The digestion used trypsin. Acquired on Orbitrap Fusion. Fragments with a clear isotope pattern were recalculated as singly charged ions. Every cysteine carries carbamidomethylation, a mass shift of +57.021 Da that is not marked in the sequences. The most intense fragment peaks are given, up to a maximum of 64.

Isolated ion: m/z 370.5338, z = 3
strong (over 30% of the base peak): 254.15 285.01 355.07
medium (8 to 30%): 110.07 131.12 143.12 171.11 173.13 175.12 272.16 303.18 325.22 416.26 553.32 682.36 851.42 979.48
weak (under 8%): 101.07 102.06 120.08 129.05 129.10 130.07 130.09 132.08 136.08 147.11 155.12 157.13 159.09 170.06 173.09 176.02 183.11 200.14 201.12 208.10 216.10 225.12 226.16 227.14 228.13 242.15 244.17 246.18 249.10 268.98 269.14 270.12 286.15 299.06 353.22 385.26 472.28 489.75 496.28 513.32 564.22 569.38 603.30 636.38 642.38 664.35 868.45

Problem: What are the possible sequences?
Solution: LQWEHIQR (0.99)

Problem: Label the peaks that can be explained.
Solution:
- 553.32: y4
- 979.48: y7-NH3
- 175.12: y1
- 416.26: y3
- 110.07: immonium H
- 682.36: y5
- 851.42: y6-NH3
- 303.18: y2
- 159.09: immonium W
- 489.75: y7-H2O++
- 286.15: y2-NH3
- 868.45: y6
- 242.15: b2
- 101.07: immonium Q
- 225.12: b2-NH3
- 102.06: immonium E
- 664.35: y5-H2O